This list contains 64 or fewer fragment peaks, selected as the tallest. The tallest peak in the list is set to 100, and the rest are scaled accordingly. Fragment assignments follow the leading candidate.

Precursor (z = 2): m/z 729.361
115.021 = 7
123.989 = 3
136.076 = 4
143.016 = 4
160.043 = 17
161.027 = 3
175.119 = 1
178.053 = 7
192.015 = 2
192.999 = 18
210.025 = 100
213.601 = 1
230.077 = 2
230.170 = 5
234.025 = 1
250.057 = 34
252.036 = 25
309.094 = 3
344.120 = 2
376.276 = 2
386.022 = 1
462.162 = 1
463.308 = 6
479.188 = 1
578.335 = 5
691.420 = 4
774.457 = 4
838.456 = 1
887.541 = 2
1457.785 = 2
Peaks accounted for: 376.276 -> y1 | 463.308 -> y2 | 578.335 -> y3 | 691.420 -> y4 | 838.456 -> y5 | 230.077 -> b2 | 344.120 -> b4 | 774.457 -> y5-CH4SO | 887.541 -> y6-CH4SO | 136.076 -> immonium Y | 230.170 -> cleaved tag
Putative IDs:
  NDGGYLM(ox)IDSK(tmt), 90%
Calculated monoisotopic mass: 1456.7071 Da | Explained intensity: 14% | Bonds covered: 7 of 10 | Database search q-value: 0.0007 | Source protein: Desmoglein-3 (DSG3, P32926) | Residues: 430-440 | Species: Homo sapiens

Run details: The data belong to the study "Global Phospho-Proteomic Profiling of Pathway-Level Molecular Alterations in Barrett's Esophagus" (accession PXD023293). Sample organism: Homo sapiens. Pilot study mapping proteome and phosphoproteome changes in Barrett's esophagus lesions versus paired adjacent normal squamous tissue and biopsies from non-Barrett's patients. Two cohorts of ten biopsies each (discovery, deeply fractionated; validation, shallow) were TMT-multiplexed, with phosphopeptide enrichment. Enzymatic digestion was performed using trypsin. Instrument for these spectra: Q Exactive HF-X. These are deconvoluted peaks, so an ion of higher charge, the precursor included, can appear at its 1+ m/z.